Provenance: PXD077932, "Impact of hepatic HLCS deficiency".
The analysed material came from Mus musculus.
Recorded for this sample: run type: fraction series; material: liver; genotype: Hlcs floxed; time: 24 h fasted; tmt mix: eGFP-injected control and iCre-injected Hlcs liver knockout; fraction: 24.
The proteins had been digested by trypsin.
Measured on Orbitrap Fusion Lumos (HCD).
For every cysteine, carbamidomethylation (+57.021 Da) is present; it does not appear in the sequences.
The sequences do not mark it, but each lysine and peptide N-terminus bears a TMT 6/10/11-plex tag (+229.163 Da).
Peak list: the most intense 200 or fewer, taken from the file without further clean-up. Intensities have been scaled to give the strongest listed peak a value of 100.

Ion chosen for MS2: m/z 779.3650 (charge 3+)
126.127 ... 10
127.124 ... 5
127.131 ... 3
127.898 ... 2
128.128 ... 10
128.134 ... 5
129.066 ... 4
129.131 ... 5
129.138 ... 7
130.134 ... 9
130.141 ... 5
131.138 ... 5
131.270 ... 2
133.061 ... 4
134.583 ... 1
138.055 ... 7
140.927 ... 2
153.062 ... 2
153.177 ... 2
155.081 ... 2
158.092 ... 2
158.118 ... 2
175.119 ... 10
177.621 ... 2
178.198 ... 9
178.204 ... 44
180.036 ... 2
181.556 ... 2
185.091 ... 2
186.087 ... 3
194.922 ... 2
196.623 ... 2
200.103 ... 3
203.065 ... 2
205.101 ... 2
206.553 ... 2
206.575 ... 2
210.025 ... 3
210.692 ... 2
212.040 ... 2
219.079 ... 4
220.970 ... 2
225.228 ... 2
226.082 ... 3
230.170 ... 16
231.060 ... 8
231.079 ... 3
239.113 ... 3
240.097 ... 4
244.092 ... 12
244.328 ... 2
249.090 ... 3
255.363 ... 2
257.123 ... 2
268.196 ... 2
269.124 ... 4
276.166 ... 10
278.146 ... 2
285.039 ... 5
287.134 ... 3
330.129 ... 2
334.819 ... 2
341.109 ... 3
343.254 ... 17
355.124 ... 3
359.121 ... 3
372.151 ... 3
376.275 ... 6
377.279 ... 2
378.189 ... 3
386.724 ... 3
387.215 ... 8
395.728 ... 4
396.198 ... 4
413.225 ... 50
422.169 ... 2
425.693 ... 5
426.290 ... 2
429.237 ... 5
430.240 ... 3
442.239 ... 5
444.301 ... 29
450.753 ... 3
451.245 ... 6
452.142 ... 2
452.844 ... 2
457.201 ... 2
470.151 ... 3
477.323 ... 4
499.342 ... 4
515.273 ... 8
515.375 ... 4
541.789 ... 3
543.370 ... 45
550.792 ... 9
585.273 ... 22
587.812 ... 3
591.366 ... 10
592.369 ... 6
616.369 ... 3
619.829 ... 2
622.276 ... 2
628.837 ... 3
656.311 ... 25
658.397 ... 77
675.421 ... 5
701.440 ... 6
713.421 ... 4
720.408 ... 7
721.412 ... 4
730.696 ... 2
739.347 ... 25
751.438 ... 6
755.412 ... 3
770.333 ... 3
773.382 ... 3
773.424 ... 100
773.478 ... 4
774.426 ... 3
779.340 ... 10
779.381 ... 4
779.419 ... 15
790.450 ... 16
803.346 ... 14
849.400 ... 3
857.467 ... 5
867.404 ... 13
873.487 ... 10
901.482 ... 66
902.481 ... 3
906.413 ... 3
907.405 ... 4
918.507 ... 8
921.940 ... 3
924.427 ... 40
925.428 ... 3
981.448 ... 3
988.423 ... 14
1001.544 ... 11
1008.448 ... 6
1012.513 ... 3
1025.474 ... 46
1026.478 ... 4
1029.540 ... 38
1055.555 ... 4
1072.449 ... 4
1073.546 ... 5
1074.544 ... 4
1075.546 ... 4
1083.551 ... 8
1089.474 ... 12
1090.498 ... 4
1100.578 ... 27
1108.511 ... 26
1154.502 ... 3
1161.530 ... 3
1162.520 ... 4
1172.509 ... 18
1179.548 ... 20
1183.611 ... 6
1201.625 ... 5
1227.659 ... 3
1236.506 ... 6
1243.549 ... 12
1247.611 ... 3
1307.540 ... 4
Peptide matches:
  LTVDDQQAM(ox)TGQM(ox)AGDHTR	99%
Elemental formula: C90[13C]4H155N28[15N]O36S2; Share of listed intensity explained: 67%; From protein: Neurexin-1 (Nrxn1, Q9CS84)
Fragment matches: {"773.424": "b5+", "658.397": "b4+", "901.482": "b6+", "413.225": "y3+", "1025.474": "y10-CH4SO+", "543.370": "b3+", "924.427": "y9-CH4SO+", "1029.540": "b7+", "444.301": "b2+", "1100.578": "b8+", "739.347": "y7-CH4SO+", "656.311": "y6+", "585.273": "y5+", "1172.509": "y11-CH4SO+", "343.254": "b1+", "230.170": "whole tag", "988.423": "y9+", "803.346": "y7+", "867.404": "y8-CH4SO+", "1243.549": "y12-CH4SO+", "1089.474": "y10+", "244.092": "int DQ", "1001.544": "a7+", "126.127": "tag reporter", "128.128": "tag reporter", "873.487": "a6+", "276.166": "y2+", "175.119": "y1+", "130.134": "tag reporter", "231.060": "int DD", "1083.551": "b8-NH3+", "129.138": "tag reporter", "1236.506": "y11+", "1183.611": "b9-CH4SO+", "131.138": "tag reporter", "130.141": "tag reporter", "127.124": "tag reporter", "129.131": "tag reporter", "128.134": "tag reporter", "515.375": "a3+", "396.198": "y3-NH3+", "1026.478": "y10-CH4SO+ M+1", "1307.540": "y12+", "219.079": "int AM(ox)", "129.066": "int AG", "269.124": "int TGQ-H2O", "1072.449": "y10-NH3+", "902.481": "b6+ M+1", "287.134": "int TGQ", "239.113": "int HT", "249.090": "int M(ox)T", "774.426": "b5+ M+1", "127.131": "tag reporter", "755.412": "b5-H2O+", "1012.513": "b7-NH3+", "231.079": "int M(ox)T-H2O", "200.103": "int QA", "186.087": "int GQ", "359.121": "int DDQ", "372.151": "int DQQ", "925.428": "y9-CH4SO+ M+1", "1247.611": "b9+", "330.129": "int VDD", "158.092": "y1-NH3+", "426.290": "b2-H2O+", "457.201": "y8-H2O++", "203.065": "int DD-CO", "257.123": "int QQ"}